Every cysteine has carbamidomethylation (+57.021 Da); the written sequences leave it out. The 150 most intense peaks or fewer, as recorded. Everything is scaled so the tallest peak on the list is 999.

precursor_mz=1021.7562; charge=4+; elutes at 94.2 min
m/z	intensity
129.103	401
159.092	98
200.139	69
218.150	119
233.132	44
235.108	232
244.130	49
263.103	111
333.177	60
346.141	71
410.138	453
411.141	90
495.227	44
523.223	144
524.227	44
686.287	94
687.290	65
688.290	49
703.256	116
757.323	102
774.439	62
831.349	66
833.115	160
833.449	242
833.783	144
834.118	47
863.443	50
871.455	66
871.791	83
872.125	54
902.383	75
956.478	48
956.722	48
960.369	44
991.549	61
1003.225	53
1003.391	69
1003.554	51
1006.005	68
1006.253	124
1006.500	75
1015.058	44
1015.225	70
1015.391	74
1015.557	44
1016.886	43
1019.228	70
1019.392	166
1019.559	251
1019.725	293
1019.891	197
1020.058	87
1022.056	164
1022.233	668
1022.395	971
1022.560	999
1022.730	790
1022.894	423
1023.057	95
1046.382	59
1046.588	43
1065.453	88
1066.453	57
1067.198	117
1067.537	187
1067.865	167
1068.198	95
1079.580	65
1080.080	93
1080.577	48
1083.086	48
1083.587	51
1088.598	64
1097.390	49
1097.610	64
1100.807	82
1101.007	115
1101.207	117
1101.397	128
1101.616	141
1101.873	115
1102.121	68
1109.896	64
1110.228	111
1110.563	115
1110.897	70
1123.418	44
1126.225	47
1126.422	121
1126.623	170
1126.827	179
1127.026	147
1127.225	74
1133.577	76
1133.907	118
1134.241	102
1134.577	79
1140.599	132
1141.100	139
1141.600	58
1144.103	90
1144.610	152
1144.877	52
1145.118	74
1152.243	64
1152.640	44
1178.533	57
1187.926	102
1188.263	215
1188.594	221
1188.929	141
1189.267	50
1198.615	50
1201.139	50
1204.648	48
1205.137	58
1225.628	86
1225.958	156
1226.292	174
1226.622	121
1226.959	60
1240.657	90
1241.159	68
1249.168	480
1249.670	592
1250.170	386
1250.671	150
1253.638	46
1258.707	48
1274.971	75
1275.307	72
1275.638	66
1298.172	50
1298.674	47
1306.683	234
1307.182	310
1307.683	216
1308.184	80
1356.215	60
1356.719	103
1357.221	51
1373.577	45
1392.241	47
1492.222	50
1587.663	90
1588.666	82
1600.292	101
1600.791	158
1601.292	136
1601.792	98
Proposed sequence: DFM[Oxidation]LYAKPCCAVDPIENEEDRKKAVSNINTLLDKA
P(correct): 0.99
Also possible: -
Elemental formula: C175H283N47O59S3 | Error: +5.0 ppm | Share of listed intensity explained: 49% | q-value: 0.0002 | Precursor neutral mass: 4082.996 Da
Labelled peaks: 200.139 = y2-18 | 218.150 = y2 | 235.108 = a2 | 244.130 = DK internal | 263.103 = b2 | 333.177 = y3 | 346.141 = b3-64 | 410.138 = b3 | 411.141 = b3 13C | 495.227 = a4 | 523.223 = b4 | 524.227 = b4 13C | 686.287 = b5 | 687.290 = b5 13C | 688.290 = b5 13C2 | 703.256 = PCCAVD internal | 757.323 = b6 | 774.439 = y7 | 833.115 = y22^3+ | 833.449 = y22^3+ 13C | 833.783 = y22^3+ 13C2 | 834.118 = y22^3+ 13C3 | 871.455 = y23^3+ | 871.791 = y23^3+ 13C | 872.125 = y23^3+ 13C2 | 1067.198 = y28^3+ | 1067.537 = y28^3+ 13C | 1067.865 = y28^3+ 13C2 | 1068.198 = y28^3+ 13C3 | 1079.580 = y19^2+ | 1080.080 = y19^2+ 13C | 1080.577 = y19^2+ 13C2 | 1088.598 = y10 | 1109.896 = y29^3+ | 1110.228 = y29^3+ 13C | 1110.563 = y29^3+ 13C2 | 1110.897 = y29^3+ 13C3 | 1133.577 = y30^3+ | 1133.907 = y30^3+ 13C | 1134.241 = y30^3+ 13C2 | 1134.577 = y30^3+ 13C3 | 1144.103 = y20^2+ | 1144.610 = y20^2+ 13C | 1145.118 = y20^2+ 13C2 | 1187.926 = y31^3+ | 1188.263 = y31^3+ 13C | 1188.594 = y31^3+ 13C2 | 1188.929 = y31^3+ 13C3 | 1225.628 = y32^3+ | 1225.958 = y32^3+ 13C | 1226.292 = y32^3+ 13C2 | 1226.622 = y32^3+ 13C3 | 1240.657 = y22-17^2+ | 1241.159 = y22-17^2+ 13C | 1249.168 = y22^2+ | 1249.670 = y22^2+ 13C | 1250.170 = y22^2+ 13C2 | 1250.671 = y22^2+ 13C3 | 1258.707 = y12 | 1298.172 = y23-17^2+ | 1298.674 = y23-17^2+ 13C | 1306.683 = y23^2+ | 1307.182 = y23^2+ 13C | 1307.683 = y23^2+ 13C2 | 1308.184 = y23^2+ 13C3 | 1356.215 = y24^2+ | 1356.719 = y24^2+ 13C | 1357.221 = y24^2+ 13C2 | 1373.577 = b11 | 1587.663 = b13 | 1588.666 = b13 13C | 1600.292 = y28^2+ | 1600.791 = y28^2+ 13C | 1601.292 = y28^2+ 13C2 | 1601.792 = y28^2+ 13C3

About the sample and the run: The peptides result from digestion with Asp-N. The instrument was Orbitrap Exploris 480, and the fragmentation method was HCD.